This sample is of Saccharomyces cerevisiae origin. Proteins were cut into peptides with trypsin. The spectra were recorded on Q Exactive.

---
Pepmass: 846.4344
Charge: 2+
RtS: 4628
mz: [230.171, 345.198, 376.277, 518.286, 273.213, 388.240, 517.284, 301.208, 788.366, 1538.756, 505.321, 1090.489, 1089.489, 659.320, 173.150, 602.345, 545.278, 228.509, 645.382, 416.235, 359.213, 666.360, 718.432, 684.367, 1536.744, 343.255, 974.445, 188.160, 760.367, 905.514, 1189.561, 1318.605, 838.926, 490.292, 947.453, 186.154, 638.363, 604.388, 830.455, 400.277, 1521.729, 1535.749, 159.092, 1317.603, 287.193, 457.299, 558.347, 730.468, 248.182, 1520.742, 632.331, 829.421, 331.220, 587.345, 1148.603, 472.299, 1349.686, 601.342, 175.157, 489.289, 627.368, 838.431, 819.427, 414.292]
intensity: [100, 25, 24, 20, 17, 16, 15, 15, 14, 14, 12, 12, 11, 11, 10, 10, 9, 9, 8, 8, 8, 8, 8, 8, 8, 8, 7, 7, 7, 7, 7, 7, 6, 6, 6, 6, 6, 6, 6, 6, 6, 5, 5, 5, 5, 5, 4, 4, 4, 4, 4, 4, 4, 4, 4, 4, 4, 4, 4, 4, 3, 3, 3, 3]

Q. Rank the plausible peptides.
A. (+229.16)-DAENEWNVEK(+229.16)
Certainty: 99%

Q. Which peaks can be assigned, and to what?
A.
intact tag: 230.171
b1: 345.198
y1: 376.277
a2: 388.240
y6++: 517.284
b5: 788.366
y2: 505.321
b4: 659.320
b3: 545.278
b2: 416.235
y4: 718.432
b6: 974.445
a5: 760.367
y3: 604.388
imm W: 159.092

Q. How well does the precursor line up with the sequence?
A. The calculated m/z is 846.4357, so the error is -1.5 ppm.

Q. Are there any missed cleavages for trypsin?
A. No site was missed.

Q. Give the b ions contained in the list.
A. b1, b2, b3, b4, b5 and b6.